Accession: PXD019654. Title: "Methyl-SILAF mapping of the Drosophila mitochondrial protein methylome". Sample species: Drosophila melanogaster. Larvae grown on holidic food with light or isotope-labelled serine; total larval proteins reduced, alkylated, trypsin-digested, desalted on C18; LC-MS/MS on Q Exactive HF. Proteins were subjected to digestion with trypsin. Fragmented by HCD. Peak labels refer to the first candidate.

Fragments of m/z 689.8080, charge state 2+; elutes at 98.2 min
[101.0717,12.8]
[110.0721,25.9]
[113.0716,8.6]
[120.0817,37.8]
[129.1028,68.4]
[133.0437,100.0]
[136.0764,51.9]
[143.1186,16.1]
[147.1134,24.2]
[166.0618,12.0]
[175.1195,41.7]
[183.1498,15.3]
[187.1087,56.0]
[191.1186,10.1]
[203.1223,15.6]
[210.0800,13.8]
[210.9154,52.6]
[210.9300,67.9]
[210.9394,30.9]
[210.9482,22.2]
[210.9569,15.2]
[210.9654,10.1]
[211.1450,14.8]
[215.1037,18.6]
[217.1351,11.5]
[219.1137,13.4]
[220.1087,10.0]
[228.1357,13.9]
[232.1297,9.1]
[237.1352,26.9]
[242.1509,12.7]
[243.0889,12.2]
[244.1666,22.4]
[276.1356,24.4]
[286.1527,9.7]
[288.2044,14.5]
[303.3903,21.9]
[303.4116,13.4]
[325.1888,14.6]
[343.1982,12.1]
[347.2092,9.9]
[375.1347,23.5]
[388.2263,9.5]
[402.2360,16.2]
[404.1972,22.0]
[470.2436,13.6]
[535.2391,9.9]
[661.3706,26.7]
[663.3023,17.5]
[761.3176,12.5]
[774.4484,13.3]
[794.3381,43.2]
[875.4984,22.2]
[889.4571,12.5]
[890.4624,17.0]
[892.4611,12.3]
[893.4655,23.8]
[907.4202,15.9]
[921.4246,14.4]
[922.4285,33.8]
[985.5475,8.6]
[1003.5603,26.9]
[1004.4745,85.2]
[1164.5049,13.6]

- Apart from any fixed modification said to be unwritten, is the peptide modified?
  Yes. On the peptide: carbamidomethylation on C3 and carbamidomethylation on C9.

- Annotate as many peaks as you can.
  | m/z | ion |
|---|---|
| 101.0717 | Imm-Q |
| 129.1028 | y1-H2O |
| 133.0437 | Imm-C(cam) |
| 147.1134 | y1 |
| 187.1087 | a2 |
| 215.1037 | b2 |
| 244.1666 | y2 |
| 375.1347 | b3 |
| 404.1972 | y3 |
| 470.2436 | internal VC(cam)PL |
| 535.2391 | y4 |
| 663.3023 | y5 |
| 761.3176 | internal PLMQMC(cam) |
| 794.3381 | y6 |
| 907.4202 | y7 |
| 1004.4745 | y8 |
| 1164.5049 | y9 |

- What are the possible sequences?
    DVC(cam)PLMQMC(cam)PK (prob. 99%)

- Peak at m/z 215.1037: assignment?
  The peak at m/z 215.1037 is b2: the first 2 residues (DV), charge 1+.